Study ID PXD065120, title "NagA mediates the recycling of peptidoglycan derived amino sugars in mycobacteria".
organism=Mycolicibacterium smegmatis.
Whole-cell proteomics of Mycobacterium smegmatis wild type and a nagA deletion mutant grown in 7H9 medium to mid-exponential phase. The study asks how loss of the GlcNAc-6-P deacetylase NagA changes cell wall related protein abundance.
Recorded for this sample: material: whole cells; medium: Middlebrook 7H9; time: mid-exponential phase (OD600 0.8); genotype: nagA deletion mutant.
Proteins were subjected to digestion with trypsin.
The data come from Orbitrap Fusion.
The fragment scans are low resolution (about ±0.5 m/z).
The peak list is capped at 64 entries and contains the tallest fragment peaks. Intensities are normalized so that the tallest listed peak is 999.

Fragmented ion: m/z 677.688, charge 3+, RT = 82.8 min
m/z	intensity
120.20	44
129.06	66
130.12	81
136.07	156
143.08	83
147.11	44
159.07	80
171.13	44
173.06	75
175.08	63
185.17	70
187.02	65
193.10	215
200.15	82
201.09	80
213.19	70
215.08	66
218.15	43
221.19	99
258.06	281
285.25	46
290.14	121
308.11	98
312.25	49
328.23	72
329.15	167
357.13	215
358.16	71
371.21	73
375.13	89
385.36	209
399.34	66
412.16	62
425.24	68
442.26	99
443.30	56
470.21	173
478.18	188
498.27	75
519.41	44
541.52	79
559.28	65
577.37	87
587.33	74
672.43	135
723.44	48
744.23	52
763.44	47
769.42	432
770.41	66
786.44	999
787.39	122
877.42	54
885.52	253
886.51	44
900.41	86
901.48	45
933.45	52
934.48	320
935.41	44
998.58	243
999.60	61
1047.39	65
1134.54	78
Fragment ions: 175.08 [y_1 +R], 308.11 [y_6^2], 672.43 [y_7 +G], 769.42 [y_8 +P], 385.36 [y_8^2], 900.41 [y_9 +M], 375.13 [b_3 +VFQ], 933.45 [b_9], 470.21 [y_4-NH3], 357.13 [b_3-H2O], 120.20 [Imm-F], 136.07 [Imm-Y], 770.41 [y_8 M+1], 901.48 [y_9 M+1]
Rank 1: VFQAPYVGAVVMPGGASQPR (0.90)
PTMs: none | Calculated monoisotopic mass: 2030.0408 Da | Intensity explained: 25% | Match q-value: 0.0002 | Source protein: Aspartate--tRNA(Asp/Asn) ligase (aspS, A0QWN3) | Protein positions: 305-324 | Taxon: Mycolicibacterium smegmatis | Stretches of unproven order: V1-Q3, A4-A9, G15-P19